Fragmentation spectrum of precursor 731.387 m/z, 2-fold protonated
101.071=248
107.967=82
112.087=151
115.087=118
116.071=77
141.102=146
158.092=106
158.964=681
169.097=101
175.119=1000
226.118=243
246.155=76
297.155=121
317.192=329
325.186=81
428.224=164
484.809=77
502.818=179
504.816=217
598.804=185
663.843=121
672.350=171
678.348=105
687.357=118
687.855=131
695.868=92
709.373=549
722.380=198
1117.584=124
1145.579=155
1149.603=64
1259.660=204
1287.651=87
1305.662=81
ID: APQVSTPTLVEAAR plus a sodium ion in place of a proton (+21.982 Da), site not determined
Certainty: uncertain
Measured neutral mass: 1460.759 Da
Peak identities:
mz,ion
101.07,imm Q
112.09,imm R-NH3
141.10,a2+
158.09,y1-NH3+
169.10,b2+
175.12,y1+
246.16,y2+
297.16,b3+
317.19,y3+
325.19,internal PQV
687.36,y13-NH3++
687.86,y13-NH3++ iso1
695.87,y13++
722.38,precursor-H2O++
1117.58,a11+
1145.58,b11+
1259.66,a13+
1287.65,b13+

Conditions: The sample was taken from Rattus norvegicus. The sample: method: nanoLC-MS/MS, data-dependent acquisition, label-free. Cleavage enzyme: trypsin.